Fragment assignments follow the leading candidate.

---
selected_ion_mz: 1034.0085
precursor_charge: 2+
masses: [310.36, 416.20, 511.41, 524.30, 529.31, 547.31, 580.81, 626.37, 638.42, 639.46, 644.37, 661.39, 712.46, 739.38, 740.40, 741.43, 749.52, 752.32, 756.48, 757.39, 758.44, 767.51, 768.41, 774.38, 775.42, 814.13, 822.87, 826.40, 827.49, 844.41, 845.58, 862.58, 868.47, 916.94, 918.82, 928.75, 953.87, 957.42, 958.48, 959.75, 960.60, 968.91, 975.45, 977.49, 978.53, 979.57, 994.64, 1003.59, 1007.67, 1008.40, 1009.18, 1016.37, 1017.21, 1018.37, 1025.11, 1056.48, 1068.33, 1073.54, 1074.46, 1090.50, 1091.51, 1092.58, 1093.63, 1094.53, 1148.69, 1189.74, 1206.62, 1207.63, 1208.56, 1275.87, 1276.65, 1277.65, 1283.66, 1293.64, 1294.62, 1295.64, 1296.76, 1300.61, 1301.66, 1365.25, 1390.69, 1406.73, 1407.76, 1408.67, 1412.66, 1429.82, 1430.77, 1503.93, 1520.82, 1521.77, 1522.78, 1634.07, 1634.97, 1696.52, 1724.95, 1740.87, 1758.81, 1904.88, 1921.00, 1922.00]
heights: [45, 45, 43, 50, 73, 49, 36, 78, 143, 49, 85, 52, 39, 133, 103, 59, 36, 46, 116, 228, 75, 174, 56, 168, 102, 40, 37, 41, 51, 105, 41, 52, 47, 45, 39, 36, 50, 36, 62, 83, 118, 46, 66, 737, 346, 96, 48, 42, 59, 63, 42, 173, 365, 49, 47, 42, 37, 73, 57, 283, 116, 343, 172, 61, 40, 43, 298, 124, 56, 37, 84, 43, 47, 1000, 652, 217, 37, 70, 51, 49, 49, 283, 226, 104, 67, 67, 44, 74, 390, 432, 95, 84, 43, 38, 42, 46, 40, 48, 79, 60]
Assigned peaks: y4 (524.30), y5 +N (638.42), y6 +E (767.51), y8 +PI (977.49), y9 +D (1092.58), y10 +N (1206.62), y11 +S (1293.64), y12 +L (1406.73), y13 +N (1520.82), b5 (547.31), b6 +N (661.39), b7 +L (774.38), b9 +SN (975.45), b10 +D (1090.50), b12 +PI (1300.61), b13 +E (1429.82), b17 (1921.00), y7-H2O (862.58), y8-NH3 (960.60), y11-NH3 (1276.65), y17-H2O++ (959.75), b4-H2O (416.20), b5-H2O (529.31), b6-NH3 (644.37), b7-H2O (756.48), b7-NH3 (757.39), b8-NH3 (844.41), b9-H2O (957.42), b9-NH3 (958.48), b10-NH3 (1073.54), b12-NH3 (1283.66), b13-NH3 (1412.66), b16-NH3 (1740.87), p-H2O++ (1025.11), y5 isotope (639.46), b7-NH3 isotope (758.44), y6 isotope (768.41), b7 isotope (775.42), b8-NH3 isotope (845.58), y8 isotope (978.53), b10-NH3 isotope (1074.46), b10 isotope (1091.51), y9 isotope (1093.63), y10 isotope (1207.63), y11-NH3 isotope (1277.65), y11 isotope (1294.62), b12 isotope (1301.66), y12 isotope (1407.76), b13 isotope (1430.77), y13 isotope (1521.77), b17 isotope (1922.00)
Proposed sequence: MSNTLNLSNDPIENTLYK, 0.99
Elemental formula: C88H143N23O32S
Monoisotopic mass: 2065.9990 Da
Matched intensity: 72%
Bonds covered: 10 of 17
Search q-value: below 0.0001

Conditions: Organisms in this study: Bathymodiolus thermophilus and Bathymodiolus azoricus. Experimental condition: material: gill tissue. Proteins were cut into peptides with trypsin. Fragment masses are of low resolution, good to about 0.5 m/z.